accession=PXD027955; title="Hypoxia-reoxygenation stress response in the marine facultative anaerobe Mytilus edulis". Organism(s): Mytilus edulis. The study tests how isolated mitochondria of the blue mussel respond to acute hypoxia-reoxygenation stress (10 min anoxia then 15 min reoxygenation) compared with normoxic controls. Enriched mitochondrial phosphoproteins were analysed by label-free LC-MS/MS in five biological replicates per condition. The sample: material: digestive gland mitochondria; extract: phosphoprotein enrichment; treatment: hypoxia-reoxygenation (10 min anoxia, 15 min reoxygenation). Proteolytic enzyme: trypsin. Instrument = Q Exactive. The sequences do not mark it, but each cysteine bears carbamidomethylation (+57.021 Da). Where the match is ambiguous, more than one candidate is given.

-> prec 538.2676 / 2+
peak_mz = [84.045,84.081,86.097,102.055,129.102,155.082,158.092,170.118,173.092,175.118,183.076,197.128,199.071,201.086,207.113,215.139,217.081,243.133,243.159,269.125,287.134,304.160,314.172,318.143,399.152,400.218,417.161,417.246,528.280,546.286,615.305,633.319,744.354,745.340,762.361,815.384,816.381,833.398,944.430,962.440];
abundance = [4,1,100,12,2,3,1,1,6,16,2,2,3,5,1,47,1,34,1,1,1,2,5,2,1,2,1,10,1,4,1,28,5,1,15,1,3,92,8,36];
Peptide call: IEAESELER - 99%
PTMs: none | Elemental formula: C44H74N12O19 | Calculated mass: 1074.5193 Da | Precursor mass error: +1.2 ppm | Matched intensity: 96% | Backbone bonds with an ion: 8 of 8 | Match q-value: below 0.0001 | Protein: Major vault protein (MEDL_1285, A0A8S3PSE1) | Residues: 744-752 | Species: Mytilus edulis | Measured neutral mass: 1074.521 Da
Fragment annotation: {"84.045": "imm(E-H2O)", "86.097": "imm(L/I)", "102.055": "imm(E)", "158.092": "y1-NH3", "173.092": "internal EA-CO", "175.118": "y1", "183.076": "internal EA-H2O", "199.071": "internal ES-H2O", "201.086": "internal EA", "215.139": "a2", "217.081": "internal ES", "243.133": "b2", "287.134": "y2-NH3", "304.160": "y2", "314.172": "b3", "400.218": "y3-NH3", "417.161": "internal EAES", "417.246": "y3", "528.280": "y4-H2O", "546.286": "y4", "615.305": "y5-H2O", "633.319": "y5", "744.354": "y6-H2O", "745.340": "y6-NH3", "762.361": "y6", "815.384": "y7-H2O", "833.398": "y7", "944.430": "y8-H2O", "962.440": "y8"}